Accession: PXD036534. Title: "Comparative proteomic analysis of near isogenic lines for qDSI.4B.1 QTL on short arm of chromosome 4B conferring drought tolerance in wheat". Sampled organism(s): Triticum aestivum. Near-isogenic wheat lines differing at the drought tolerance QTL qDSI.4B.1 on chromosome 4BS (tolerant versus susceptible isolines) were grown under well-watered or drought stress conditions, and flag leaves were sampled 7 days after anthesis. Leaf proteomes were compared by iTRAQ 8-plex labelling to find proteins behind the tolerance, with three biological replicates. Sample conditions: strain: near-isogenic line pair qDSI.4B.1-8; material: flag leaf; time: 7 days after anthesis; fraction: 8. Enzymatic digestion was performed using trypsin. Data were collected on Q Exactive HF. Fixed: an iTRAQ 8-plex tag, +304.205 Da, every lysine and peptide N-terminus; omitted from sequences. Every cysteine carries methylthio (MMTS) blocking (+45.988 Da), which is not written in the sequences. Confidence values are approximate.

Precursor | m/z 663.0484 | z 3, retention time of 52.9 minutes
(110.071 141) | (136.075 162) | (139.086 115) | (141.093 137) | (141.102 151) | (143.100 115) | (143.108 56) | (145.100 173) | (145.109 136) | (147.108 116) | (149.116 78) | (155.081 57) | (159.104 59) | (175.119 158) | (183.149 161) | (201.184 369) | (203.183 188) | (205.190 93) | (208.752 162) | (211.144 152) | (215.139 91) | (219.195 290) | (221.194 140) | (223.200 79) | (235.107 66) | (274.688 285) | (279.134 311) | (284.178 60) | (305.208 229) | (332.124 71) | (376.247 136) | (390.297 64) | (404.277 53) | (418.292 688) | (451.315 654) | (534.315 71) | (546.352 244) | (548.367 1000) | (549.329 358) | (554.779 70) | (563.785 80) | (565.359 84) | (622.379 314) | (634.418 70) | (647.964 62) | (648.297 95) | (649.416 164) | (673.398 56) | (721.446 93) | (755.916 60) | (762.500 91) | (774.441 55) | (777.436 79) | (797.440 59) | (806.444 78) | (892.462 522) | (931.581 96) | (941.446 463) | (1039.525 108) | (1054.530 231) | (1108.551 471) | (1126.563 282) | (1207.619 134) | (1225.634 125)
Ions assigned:
- 215.139: LT internal
- 235.107: FS internal
- 274.688: y2^2+
- 390.297: a1
- 418.292: b1
- 451.315: y1
- 546.352: b2
- 548.367: y2
- 649.416: y3
- 762.500: y4
- 777.436: b5
- 892.462: b6
- 931.581: y6-NH3
- 1039.525: b7
- 1108.551: b8-H2O
- 1126.563: b8
- 1207.619: b9-H2O
- 1225.634: b9
Match: IQGSSDFSVLTPK
Reliability: high, 99%
Alternatives: n/a
Modified residues: only the fixed ones
Elemental formula: C75[13C]14H147N21[15N]2O27
Monoisotopic mass: 1986.1247 Da
Error: -0.7 ppm
Matched intensity: 44%
Bonds covered: 10 of 12
Observed mass: 1986.123 Da